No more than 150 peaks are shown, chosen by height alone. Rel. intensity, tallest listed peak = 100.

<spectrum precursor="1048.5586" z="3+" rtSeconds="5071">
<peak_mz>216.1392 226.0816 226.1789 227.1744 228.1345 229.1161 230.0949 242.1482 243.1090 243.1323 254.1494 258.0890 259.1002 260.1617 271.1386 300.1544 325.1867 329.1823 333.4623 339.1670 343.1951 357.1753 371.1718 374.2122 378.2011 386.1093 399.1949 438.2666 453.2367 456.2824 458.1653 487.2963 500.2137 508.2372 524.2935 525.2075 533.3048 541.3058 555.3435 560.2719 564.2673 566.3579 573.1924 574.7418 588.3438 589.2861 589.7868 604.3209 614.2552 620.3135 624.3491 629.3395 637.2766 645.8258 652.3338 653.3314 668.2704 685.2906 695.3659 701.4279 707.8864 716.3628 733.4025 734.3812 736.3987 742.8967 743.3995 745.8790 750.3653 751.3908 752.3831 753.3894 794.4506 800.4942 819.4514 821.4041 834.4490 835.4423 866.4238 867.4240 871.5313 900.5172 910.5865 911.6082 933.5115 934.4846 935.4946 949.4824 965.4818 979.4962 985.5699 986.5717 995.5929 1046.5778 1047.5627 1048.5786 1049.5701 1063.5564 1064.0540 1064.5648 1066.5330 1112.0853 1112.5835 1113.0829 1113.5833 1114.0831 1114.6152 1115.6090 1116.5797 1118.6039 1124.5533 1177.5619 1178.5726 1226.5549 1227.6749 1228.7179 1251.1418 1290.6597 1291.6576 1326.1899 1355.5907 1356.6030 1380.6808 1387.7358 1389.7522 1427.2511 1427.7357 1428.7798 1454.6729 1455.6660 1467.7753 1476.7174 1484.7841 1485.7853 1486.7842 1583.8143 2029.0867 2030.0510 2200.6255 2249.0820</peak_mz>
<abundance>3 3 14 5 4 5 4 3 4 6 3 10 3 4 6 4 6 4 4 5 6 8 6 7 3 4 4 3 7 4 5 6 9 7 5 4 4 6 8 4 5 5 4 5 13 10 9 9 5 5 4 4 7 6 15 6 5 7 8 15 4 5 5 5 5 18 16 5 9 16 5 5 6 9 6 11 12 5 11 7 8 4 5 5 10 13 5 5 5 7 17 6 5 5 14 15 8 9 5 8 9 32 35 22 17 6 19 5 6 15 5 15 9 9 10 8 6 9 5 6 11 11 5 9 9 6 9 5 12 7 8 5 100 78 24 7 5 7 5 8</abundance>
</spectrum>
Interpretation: LGTLAVTYVEAINSGAVPC(cam)LENAVITLAQR
Confidence: fairly confident
Runners-up: none in contention
PTMs: carbamidomethylation on C19; Precursor error: -5.0 ppm; Matched intensity: 37%; Backbone bonds with an ion: 14 of 29; Protein: Guanylate-binding protein 6 (GBP6, Q6ZN66); Protein positions: 292-321; Precursor neutral mass: 3142.654 Da
Annotation: y3 = 374.2122; y4 = 487.2963; y5 = 588.3438; y6 = 701.4279; y7 = 800.4942; y8 = 871.5313; y9 = 985.5699; y10 = 1114.6152; y12 = 1387.7358; y13 = 1484.7841; y13^2 = 742.8967; b5 = 456.2824; b6 = 555.3435; b8 = 819.4514; b11 = 1118.6039; b20 = 2030.0510; y13-NH3^2 = 734.3812; b3-H2O = 254.1494; b5-H2O = 438.2666; b9-H2O = 900.5172; internal GAV = 228.1345; internal NSG = 259.1002; internal VEA = 300.1544; internal GAVP = 325.1867; internal LEN-H2O = 339.1670; internal GTLA = 343.1951; internal LEN = 357.1753; internal PC(cam)L = 371.1718; internal PC(cam)LE = 500.2137; internal PC(cam)LEN = 614.2552; internal PC(cam)LENA = 685.2906; y13^2 isotope = 743.3995; y9 isotope = 986.5717; y10 isotope = 1115.6090; y13 isotope = 1485.7853; y13 2nd isotope = 1486.7842

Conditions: The material is from Homo sapiens. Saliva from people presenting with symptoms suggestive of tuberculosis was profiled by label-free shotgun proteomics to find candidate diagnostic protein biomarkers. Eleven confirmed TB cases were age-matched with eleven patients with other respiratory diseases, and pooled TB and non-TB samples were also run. Experimental condition: material: saliva. Proteolytic enzyme: trypsin. Fragmentation: HCD; instrument: Q Exactive.